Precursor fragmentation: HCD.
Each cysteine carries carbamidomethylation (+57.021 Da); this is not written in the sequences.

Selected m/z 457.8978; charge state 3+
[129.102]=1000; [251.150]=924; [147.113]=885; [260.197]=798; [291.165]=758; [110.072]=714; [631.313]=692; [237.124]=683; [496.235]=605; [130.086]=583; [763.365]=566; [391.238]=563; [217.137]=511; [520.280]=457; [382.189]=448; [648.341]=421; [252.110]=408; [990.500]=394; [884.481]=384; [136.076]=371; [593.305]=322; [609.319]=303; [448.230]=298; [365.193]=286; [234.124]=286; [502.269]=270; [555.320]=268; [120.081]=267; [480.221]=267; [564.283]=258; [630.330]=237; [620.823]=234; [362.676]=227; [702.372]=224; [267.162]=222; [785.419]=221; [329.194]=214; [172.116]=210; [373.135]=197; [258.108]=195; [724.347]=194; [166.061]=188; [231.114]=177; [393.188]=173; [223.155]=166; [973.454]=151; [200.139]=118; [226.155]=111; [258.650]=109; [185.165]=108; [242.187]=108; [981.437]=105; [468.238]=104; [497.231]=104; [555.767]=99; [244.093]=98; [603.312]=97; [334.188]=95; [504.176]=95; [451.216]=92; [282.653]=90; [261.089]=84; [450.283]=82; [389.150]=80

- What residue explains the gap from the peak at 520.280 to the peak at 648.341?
  A gap of 128.061 fits glutamine (Q), residue mass 128.059.

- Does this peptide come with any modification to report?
  No modifications to list.

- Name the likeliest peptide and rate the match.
  - MLHNIDQEMLK (99%)

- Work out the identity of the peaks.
  y(1)-18 at 129.102; int(LH) at 251.150; y(1) at 147.113; y(2) at 260.197; Imm-H at 110.072; y(5)-17 at 631.313; b(4) at 496.235; y(1)-17 at 130.086; y(6) at 763.365; y(3) at 391.238; a(2) at 217.137; y(4) at 520.280; b(3) at 382.189; y(5) at 648.341; int(HN) at 252.110; y(8) at 990.500; b(5) at 609.319; int(LHN) at 365.193; y(4)-18 at 502.269; int(HNID) at 480.221; y(9)^2 at 564.283; y(5)-18 at 630.330; y(10)^2 at 620.823; b(6)^2 at 362.676; int(DQE) at 373.135; int(QE) at 258.108; b(6) at 724.347; int(LH-28) at 223.155; y(2)-18 at 242.187; b(8) at 981.437; a(4) at 468.238; y(9)-17^2 at 555.767; int(DQ) at 244.093; int(DQEM) at 504.176; int(EM) at 261.089; int(QEM) at 389.150

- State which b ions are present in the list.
  b3, b4, b5, b6 and b8.